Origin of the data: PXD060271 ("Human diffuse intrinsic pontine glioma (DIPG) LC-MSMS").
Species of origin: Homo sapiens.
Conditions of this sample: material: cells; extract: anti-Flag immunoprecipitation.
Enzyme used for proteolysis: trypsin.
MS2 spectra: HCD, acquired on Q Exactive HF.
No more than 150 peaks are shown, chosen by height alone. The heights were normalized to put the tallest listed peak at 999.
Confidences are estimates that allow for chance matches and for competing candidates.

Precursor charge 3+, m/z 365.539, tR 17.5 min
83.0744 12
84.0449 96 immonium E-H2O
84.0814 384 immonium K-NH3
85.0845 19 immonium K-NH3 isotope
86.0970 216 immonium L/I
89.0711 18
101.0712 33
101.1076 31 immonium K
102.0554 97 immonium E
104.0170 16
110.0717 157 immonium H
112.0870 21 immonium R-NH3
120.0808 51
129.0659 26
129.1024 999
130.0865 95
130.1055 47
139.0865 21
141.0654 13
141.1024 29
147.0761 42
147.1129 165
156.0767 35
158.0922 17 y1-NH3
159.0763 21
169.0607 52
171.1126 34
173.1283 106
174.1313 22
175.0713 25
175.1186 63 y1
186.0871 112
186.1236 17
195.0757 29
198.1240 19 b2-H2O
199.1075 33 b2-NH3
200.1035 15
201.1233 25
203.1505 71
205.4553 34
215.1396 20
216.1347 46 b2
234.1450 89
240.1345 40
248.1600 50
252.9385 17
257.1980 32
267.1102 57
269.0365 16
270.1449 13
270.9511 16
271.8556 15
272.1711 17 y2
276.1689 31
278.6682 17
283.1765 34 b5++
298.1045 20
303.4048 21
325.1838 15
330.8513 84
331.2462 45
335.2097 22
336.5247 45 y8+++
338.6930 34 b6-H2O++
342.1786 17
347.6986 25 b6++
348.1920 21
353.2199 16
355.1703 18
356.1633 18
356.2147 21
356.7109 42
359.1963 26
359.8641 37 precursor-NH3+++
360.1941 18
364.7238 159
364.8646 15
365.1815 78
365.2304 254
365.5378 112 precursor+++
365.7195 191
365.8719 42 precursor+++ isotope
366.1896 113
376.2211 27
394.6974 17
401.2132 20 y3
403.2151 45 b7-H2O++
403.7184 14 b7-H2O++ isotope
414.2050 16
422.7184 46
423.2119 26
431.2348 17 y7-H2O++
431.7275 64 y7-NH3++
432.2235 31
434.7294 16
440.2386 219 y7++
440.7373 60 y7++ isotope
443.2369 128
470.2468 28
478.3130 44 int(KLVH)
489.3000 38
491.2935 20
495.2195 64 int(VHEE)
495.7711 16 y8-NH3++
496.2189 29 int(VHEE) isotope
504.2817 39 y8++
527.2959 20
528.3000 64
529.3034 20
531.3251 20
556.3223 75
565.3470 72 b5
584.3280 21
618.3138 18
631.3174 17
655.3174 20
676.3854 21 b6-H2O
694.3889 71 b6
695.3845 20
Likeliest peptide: SKLVHEEPR
Match confidence: fairly high
Chemical formula: C47H79N15O15; Calculated mass: 1093.5880 Da; Bond coverage: 6 of 8; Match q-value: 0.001; Observed mass: 1093.595 Da